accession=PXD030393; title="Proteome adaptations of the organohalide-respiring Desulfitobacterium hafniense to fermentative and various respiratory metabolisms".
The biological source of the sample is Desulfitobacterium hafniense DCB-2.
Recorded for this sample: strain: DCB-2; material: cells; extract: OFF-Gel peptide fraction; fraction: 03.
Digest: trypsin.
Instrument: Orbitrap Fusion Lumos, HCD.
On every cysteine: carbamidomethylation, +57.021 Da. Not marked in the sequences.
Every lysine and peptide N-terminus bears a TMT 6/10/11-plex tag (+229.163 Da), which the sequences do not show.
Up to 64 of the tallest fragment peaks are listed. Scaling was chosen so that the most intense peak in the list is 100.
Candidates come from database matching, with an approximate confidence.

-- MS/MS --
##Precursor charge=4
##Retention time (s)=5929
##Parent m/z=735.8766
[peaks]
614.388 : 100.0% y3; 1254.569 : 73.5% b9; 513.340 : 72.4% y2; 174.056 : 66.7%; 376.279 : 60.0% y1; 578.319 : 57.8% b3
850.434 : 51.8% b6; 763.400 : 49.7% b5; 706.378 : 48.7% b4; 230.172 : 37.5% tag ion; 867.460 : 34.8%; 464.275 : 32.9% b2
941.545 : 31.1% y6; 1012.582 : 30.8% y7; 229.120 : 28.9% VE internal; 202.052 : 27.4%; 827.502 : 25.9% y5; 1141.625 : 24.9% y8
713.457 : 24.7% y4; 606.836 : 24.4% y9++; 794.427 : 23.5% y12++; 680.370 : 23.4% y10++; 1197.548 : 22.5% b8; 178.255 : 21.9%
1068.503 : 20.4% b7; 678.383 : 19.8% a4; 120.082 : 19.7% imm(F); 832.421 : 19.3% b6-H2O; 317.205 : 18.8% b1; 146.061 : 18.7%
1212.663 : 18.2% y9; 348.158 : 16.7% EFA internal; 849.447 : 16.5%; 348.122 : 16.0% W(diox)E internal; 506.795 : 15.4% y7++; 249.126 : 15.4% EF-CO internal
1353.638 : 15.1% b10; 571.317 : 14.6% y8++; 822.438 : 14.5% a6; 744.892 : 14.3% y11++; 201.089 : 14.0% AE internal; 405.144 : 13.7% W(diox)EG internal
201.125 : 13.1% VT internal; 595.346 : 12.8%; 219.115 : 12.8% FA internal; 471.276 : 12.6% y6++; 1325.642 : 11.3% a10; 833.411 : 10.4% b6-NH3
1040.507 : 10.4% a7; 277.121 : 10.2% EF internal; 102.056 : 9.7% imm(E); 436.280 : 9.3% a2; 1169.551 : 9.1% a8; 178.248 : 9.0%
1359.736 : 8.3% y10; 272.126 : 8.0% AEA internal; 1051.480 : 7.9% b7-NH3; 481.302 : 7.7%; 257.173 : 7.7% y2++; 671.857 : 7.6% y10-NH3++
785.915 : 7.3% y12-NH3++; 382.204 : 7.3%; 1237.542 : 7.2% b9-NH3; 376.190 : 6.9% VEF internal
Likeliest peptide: SFNQGSW(diox)EGVVEFAEANNVTHK
Match probability: 0.90
Monoisotopic mass: 2939.4455 Da; Precursor error: +10.8 ppm; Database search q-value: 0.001; Protein match: Basic membrane lipoprotein (Dhaf_2259, B8FSS9); Species: Desulfitobacterium hafniense; Precursor neutral mass: 2939.477 Da; Order not fixed by the main ion series: none